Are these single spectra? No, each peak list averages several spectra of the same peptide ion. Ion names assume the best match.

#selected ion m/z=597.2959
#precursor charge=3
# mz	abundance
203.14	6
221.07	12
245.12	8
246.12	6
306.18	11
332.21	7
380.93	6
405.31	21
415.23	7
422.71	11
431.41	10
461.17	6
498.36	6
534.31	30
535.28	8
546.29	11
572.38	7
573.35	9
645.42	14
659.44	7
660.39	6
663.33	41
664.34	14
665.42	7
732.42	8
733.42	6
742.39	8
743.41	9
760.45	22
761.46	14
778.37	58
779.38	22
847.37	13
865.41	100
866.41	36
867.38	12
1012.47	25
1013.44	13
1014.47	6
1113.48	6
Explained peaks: 306.18: y2 +MR, 405.31: y3 +V, 203.14: y3^2, 534.31: y4 +E, 663.33: y5 +E, 332.21: y5^2, 778.37: y6 +D, 865.41: y7 +S, 1012.47: y8 +F, 1113.48: y9 +T, 645.42: y5-H2O, 847.37: y7-H2O, 572.38: b5-H2O, 573.35: b5-NH3, 659.44: b6-H2O, 760.45: b7-H2O or y6-H2O, 535.28: y4 isotope, 664.34: y5 isotope, 779.38: y6 isotope, 866.41: y7 isotope, 1013.44: y8 isotope
Proposed peptides:
* QKVDL(+6)STFSDEEVMR (confidence 99%)
Bonds covered: 8 of 14 | Source protein: DNA-directed RNA polymerase subunit beta (rpoB, P0A8V2) | Location: 1157-1171

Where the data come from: The sample material stems from Escherichia coli. The fragmentation method was HCD. The fragment scans are low resolution (about ±0.5 m/z).